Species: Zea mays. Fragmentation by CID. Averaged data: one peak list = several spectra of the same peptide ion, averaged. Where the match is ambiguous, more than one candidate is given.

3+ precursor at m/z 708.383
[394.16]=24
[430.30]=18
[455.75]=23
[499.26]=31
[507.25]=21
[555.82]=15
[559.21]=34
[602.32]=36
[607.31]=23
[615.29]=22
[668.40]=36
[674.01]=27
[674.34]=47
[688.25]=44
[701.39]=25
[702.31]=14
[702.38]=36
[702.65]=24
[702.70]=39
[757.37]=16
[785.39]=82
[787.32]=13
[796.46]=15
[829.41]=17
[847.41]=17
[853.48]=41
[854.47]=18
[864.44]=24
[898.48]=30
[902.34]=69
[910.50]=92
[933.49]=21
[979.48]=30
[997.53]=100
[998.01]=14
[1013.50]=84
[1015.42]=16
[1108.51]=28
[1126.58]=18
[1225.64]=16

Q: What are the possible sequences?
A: KELEN(deam)GLLDLSGGQTHIGIK (confidence 99%)

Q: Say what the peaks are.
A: 430.30 -> y4; 455.75 -> y9^2; 499.26 -> y10^2; 507.25 -> b9^2; 555.82 -> y11^2; 607.31 -> b11^2; 615.29 -> b5; 668.40 -> y6; 702.38 -> parent-18^3; 702.70 -> parent-17^3; 785.39 -> b7; 796.46 -> y7; 847.41 -> b16^2; 853.48 -> y8; 854.47 -> y8 M+1; 898.48 -> b8; 910.50 -> y9; 933.49 -> y18^2; 997.53 -> y10; 998.01 -> y19^2; 1013.50 -> b9; 1126.58 -> b10; 1225.64 -> y12

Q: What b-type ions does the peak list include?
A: b5, b7, b8, b9, b10, b11 and b16.